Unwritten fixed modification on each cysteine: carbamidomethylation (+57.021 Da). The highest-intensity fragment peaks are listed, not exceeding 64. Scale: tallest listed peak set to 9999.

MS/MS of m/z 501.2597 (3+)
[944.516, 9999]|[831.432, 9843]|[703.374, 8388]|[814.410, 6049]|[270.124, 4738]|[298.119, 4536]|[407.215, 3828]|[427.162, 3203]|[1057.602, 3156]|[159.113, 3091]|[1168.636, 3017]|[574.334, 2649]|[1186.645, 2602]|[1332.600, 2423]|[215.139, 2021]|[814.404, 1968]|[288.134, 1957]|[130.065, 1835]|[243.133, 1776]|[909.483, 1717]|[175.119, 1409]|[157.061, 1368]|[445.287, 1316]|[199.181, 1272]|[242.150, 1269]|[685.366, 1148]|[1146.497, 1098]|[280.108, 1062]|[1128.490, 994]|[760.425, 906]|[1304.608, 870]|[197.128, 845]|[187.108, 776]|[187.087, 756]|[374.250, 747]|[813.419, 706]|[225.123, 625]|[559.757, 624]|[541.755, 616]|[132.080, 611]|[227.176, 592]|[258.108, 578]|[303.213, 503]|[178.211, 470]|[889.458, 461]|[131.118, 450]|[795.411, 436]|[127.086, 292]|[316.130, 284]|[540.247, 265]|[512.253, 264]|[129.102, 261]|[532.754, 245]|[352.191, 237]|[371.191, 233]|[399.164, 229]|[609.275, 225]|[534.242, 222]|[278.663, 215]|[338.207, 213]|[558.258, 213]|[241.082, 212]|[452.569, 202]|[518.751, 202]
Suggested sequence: EWEIIQEEAAKR
Chance of being right: 99%
Mods: none; Molecular formula: C66H104N18O22; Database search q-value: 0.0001; Protein's organism: Trichoplusia ni
Peak labels:
175.12  y1
199.18  II-CO internal
215.14  EI-CO internal
225.12  EI-H2O internal
227.18  II internal
242.15  IQ internal
243.13  EI internal
258.11  QE internal
278.66  y5-H2O++
288.13  a2
298.12  b2-H2O
303.21  y2
316.13  b2
352.19  y6++
371.19  IQE internal
374.25  y3
407.22  y7-H2O++
427.16  b3-H2O
445.29  y4
540.25  b4-H2O
558.26  b4
574.33  y5
685.37  y6-H2O
703.37  y6
813.42  y7-H2O
814.40  y7-NH3
831.43  y7
944.52  y8
1057.60  y9
1168.64  y10-H2O
1186.65  y10

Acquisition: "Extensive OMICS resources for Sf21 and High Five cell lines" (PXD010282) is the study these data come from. Species listed for the study: Spodoptera frugiperda and Trichoplusia ni. Sample details: strain: High Five; material: cells; extract: tryptic peptides, high pH reversed-phase prefractionated; method: MaxQuant Andromeda peak list, HCD FTMS. Digest: trypsin. Fragment peaks have been charge-reduced to 1+ wherever their charge could be determined.